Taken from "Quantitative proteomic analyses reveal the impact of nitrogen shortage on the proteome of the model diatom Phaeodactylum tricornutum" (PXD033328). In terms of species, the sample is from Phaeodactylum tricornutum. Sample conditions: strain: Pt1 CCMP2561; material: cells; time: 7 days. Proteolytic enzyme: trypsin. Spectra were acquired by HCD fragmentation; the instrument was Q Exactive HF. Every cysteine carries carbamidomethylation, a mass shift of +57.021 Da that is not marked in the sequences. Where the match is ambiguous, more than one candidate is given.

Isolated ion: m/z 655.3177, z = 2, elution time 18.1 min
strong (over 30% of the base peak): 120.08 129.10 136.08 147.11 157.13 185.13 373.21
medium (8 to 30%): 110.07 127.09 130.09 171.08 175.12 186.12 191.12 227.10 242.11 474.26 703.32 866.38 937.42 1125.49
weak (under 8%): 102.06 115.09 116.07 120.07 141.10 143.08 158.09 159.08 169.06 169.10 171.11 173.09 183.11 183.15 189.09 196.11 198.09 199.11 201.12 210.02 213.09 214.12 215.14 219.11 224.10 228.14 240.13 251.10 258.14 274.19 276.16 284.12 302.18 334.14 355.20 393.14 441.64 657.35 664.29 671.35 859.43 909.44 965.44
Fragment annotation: y1 at 147.11 | y2 at 276.16 | y4 at 474.26 | y6 at 703.32 | y7 at 866.38 | y10 at 1125.49 | b2 at 185.13 | b4 at 373.21 | b9 at 937.42 | y1-H2O at 129.10 | y1-NH3 at 130.09 | y2-H2O at 258.14 | b4-H2O at 355.20 | a2 at 157.13 | int ST-H2O at 171.08 | int TP-CO at 171.11 | int TA at 173.09 | int LS-H2O at 183.11 | int ST at 189.09 | int TP at 199.11 | int LS at 201.12 | int PE at 227.10 | int YND at 393.14 | E immonium at 102.06 | Y immonium at 136.08
First choice: ALSTAYNDTPEK [very high, 99%]
PTMs: none
Matched intensity: 62%
Cleavages seen: 8 of 11
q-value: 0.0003
Species: Phaeodactylum tricornutum
Order not shown by the fragments: A1-L2, S3-T4, N7-D8